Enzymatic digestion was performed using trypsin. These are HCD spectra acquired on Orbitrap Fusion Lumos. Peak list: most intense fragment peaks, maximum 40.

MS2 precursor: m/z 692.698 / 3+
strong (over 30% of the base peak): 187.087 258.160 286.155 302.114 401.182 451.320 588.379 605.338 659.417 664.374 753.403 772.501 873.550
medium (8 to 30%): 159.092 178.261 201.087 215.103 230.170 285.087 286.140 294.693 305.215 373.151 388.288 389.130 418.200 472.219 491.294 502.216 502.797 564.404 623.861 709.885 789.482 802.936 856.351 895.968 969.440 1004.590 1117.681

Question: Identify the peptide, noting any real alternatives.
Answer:
  VWDAVSGDELMTLAHK(+304.21) | 0.99

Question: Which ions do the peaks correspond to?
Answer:
y1+	451.32
y2+	588.38
y2++	294.69
y3+	659.42
y4+	772.50
y5+	873.55
y6+	1004.59
y6++	502.80
y7+	1117.68
y8++	623.86
y10++	709.89
y11++	753.40
y12++	802.94
y14++	895.97
b2+	286.16
b3+	401.18
b4+	472.22
a2+	258.16
int. DAV	286.14
int. WD	302.11
int. WDA	373.15
int. SGDE	389.13
W immonium	159.09
whole tag	305.22

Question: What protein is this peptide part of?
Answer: Serine-threonine kinase receptor-associated protein (Strap, Q9Z1Z2), residues 85 to 100.

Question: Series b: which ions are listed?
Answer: b2, b3 and b4.

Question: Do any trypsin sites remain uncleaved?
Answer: No, none.

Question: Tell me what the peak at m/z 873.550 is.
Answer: You are looking at y5+ at m/z 873.550, which corresponds to the last 5 residues (TLAHK), charge 1+.